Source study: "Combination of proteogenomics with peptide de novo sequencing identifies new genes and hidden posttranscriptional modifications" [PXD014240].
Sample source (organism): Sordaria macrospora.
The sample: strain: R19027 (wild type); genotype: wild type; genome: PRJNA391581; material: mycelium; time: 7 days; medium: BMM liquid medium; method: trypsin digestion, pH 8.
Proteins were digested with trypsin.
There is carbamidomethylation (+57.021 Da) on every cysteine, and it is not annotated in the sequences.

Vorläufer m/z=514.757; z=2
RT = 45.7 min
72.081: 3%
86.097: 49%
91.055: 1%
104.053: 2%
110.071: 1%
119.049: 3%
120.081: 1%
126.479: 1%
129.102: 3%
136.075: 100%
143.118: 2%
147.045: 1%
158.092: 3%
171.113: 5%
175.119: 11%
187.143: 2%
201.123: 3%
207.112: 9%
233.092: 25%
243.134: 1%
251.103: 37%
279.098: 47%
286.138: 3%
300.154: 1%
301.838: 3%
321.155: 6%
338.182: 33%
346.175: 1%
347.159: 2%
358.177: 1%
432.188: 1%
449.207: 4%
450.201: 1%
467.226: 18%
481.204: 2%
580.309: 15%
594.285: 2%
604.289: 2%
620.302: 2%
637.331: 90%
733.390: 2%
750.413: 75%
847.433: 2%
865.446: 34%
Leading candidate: YDLGLEYR
ID confidence: 99%
Other contenders: n/a
Modified residues: none
Calculated monoisotopic mass: 1027.4975 Da
Matched intensity: 89%
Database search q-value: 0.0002
Termini: one end was not made by the enzyme
Matched peaks: y1 +R (175.119), y2 +Y (338.182), y3 +E (467.226), y4 +L (580.309), y5 +G (637.331), y6 +L (750.413), y7 +D (865.446), b2 +YD (279.098), b4 +LG (449.207), y1-17 (158.092), y2-17 (321.155), y3-17 (450.201), y5-17 (620.302), y6-17 (733.390), y7-18 (847.433), a2 (251.103), int(LG-28) (143.118), int(LG) (171.113), int(LE) (243.134), int(DLG) (286.138), int(GLE) (300.154), imm L/I (86.097), imm Y (136.075)